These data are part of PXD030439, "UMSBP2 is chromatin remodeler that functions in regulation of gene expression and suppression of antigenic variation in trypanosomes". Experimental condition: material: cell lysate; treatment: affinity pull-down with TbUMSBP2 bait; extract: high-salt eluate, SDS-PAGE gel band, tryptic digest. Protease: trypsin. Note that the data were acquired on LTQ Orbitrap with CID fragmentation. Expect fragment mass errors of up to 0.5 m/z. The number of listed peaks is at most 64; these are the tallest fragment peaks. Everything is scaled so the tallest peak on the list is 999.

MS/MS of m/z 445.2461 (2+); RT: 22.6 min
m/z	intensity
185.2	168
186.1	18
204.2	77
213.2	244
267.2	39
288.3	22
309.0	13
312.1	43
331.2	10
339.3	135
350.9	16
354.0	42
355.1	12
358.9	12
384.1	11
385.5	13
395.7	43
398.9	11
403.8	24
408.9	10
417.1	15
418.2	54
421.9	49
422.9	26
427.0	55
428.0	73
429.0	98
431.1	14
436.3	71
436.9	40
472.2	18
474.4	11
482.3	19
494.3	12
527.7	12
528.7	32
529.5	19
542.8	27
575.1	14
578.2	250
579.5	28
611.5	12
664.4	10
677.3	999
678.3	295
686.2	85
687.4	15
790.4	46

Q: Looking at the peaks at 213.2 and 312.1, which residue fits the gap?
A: The difference is 98.9, which corresponds to valine (V), residue mass 99.1.

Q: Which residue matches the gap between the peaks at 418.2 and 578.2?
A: Observed 160.0, residue mass 160.0, matched to cysteine (C) with carbamidomethylation.

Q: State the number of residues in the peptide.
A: The peptide has 8 residues.

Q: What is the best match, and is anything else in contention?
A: {"VLVC[+57.0215]VDGK": "99%"}

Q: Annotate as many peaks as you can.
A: a2 185.2, y2 204.2, b2 213.2, b3 312.1, y6++ 339.3, y7++ 395.7, y4 418.2, prec-H2O++ 436.3, y5 578.2, y6 677.3, y6 13C 678.3, b6 686.2, b6 13C 687.4, y7 790.4